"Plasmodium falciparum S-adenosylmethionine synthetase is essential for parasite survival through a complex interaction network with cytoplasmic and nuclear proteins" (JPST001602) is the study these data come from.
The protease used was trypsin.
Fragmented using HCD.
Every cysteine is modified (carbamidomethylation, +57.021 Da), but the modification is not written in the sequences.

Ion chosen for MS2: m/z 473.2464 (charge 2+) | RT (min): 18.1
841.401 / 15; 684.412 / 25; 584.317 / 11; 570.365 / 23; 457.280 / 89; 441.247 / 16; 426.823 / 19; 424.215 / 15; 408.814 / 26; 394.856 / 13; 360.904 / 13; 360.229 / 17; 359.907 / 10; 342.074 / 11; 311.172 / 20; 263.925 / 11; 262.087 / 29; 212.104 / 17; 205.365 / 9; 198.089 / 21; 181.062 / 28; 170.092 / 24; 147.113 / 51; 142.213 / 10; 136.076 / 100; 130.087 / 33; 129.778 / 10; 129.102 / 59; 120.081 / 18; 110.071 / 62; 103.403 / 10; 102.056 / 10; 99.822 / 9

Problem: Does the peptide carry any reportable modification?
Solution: Yes, the following: oxidation on M2.

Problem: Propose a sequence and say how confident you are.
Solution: NM(+15.99)NLPNVK 99%

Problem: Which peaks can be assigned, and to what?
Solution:
- y1, 147.113
- y3, 360.229
- y4, 457.280
- y5, 570.365
- y6, 684.412
- b2, 262.087
- y1-H2O, 129.102
- y1-NH3, 130.087
- b2-CH4SO, 198.089
- parent-CH4SO(2+), 441.247
- PNV internal, 311.172